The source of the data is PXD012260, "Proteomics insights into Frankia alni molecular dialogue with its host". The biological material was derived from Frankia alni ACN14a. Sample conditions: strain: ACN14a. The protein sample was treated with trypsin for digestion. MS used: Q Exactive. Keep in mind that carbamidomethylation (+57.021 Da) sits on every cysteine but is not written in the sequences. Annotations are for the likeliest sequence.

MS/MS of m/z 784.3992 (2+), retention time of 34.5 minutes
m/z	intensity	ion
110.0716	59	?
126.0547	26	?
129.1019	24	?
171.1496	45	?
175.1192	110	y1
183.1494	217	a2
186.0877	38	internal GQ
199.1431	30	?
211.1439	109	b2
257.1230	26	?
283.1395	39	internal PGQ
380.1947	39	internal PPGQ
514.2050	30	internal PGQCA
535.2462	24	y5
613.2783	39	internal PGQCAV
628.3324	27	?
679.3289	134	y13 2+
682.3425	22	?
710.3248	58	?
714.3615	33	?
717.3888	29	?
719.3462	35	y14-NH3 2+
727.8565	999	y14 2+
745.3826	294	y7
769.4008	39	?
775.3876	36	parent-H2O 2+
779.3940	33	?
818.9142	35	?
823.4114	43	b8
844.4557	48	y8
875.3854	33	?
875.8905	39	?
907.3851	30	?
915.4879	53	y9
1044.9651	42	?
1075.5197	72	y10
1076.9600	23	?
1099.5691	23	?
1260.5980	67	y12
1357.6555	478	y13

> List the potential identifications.
LPPGQCAVPISTGDR
Confidence: 99%
Alternative assignments: -